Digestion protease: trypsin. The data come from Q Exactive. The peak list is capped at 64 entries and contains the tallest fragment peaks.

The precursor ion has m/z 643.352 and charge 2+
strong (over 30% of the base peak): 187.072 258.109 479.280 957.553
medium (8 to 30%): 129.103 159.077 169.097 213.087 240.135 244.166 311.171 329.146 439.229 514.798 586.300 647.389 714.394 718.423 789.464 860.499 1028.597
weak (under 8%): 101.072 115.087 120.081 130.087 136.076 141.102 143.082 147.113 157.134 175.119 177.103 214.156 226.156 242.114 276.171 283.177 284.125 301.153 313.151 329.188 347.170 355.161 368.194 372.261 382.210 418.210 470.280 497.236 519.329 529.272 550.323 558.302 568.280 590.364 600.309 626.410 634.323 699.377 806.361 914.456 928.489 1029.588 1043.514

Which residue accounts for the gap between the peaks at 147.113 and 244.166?
Peak-to-peak difference 97.053; matches proline (P), residue mass 97.053.

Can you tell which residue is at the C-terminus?
K (lysine).

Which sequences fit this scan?
DAAAPAAAGAFKPK 99%

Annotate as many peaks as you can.
115.087: int(AA-CO)
120.081: immonium F
129.103: y(1)-H2O+
130.087: y(1)-NH3+
141.102: int(AP-CO)
143.082: int(AA)
147.113: y(1)+
159.077: a(2)+
169.097: int(AP)
187.072: b(2)+
226.156: y(2)-H2O+
240.135: int(AAP)
244.166: y(2)+
258.109: b(3)+
276.171: int(FK)
301.153: a(4)+
311.171: int(AAAP)
329.146: b(4)+
347.170: int(AGAF)
368.194: int(PAAAG)
372.261: y(3)+
439.229: int(PAAAGA)
479.280: y(10)++
497.236: b(6)+
514.798: y(11)++
519.329: y(4)+
550.323: y(12)++
590.364: y(5)+
647.389: y(6)+
718.423: y(7)+
789.464: y(8)+
860.499: y(9)+
957.553: y(10)+
1028.597: y(11)+

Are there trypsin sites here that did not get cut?
Count: 0.

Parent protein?
Citrate synthase (VL15_13380, A0A0J5ZXT2, Burkholderia cepacia), residues 6 to 19 (shared; other genes: 15).

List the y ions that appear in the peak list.
y1, y2, y3, y4, y5, y6, y7, y8, y9, y10, y11 and y12.

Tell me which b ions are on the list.
b2, b3, b4 and b6.